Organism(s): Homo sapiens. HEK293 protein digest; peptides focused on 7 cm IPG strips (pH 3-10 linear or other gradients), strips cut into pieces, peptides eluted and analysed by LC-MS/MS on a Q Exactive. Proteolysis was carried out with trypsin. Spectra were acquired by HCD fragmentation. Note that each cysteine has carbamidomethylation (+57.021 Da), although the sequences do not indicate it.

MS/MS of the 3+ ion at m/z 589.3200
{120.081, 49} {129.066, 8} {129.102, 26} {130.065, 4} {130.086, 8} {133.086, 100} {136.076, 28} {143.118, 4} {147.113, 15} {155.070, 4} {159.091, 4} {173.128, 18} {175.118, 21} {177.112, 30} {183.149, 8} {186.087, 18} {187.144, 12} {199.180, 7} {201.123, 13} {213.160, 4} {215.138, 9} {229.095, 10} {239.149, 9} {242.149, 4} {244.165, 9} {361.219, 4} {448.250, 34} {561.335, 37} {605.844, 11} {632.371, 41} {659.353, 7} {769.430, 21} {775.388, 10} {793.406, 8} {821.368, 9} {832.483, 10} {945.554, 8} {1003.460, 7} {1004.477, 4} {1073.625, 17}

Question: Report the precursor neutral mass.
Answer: From (m/z − 1.00728) × 3 we get 1764.938 Da.

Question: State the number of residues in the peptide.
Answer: 17 residues.

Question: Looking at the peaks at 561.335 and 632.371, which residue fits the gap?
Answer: Between the peaks lies a gap of 71.036, matching alanine (A), for which the residue mass is 71.037.

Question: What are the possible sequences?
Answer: [Carbamyl]-GQPMVHGALSLALSSVR
How sure: probable
Alternatives: nothing close

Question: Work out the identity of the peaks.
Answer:
mz,ion
175.118,y1
361.219,y3
448.250,y4
561.335,y5
632.371,y6
832.483,y8
945.554,y9
1073.625,y11
605.844,y12^2
769.430,y15^2
229.095,b2
821.368,b8
1003.460,b10-H2O
242.149,int(GAL)

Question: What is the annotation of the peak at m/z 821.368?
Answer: m/z 821.368 is identified as b8, representing the first 8 residues (GQPMVHGA), charge 1+.

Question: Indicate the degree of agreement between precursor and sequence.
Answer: The theoretical m/z is 589.3174, which gives an error of +4.3 ppm.